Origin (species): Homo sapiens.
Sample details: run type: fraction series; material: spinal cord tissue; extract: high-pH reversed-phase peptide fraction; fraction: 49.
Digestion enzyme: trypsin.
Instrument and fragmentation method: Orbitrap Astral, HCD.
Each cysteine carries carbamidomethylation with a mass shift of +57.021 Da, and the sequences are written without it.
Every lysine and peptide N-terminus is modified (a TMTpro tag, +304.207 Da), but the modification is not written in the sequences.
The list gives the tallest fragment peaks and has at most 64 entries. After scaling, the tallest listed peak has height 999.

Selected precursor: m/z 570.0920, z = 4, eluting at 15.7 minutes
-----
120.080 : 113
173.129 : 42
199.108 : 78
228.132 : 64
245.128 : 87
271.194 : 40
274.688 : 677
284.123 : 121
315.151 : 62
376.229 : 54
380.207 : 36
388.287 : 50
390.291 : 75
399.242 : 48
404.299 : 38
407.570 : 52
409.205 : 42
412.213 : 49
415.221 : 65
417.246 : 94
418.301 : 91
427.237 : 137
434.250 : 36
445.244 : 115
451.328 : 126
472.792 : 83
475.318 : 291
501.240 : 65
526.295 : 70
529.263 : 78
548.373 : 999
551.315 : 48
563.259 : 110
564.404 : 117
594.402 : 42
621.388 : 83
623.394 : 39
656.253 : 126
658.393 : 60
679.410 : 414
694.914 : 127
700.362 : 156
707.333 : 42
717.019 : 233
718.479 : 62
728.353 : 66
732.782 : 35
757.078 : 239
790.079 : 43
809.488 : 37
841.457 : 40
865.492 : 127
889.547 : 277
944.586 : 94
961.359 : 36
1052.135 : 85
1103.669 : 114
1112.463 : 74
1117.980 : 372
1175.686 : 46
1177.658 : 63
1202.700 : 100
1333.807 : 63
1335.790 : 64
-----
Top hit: IGFGPIPFSLPEGLPK - almost certain
Modifications: only the fixed ones
Chemical formula: C98[13C]14H175N19[15N]4O26
Error: -1.8 ppm
Bond coverage: 8 of 15
Measured neutral mass: 2276.339 Da
Residues the ladder does not order: F3-G4, P5-I6, P7-L10, P11-E12, G13-L14
Identified fragments: 120.080 is F immonium, 245.128 is internal PF, 274.688 is y2++, 284.123 is internal PEG, 418.301 is b1, 445.244 is internal IPFS, 451.328 is y1, 472.792 is y6++, 475.318 is b2, 548.373 is y2, 594.402 is a3, 679.410 is b4, 694.914 is y10++, 718.479 is y4, 889.547 is b6, 944.586 is y6, 1202.700 is b9-H2O, 1333.807 is b10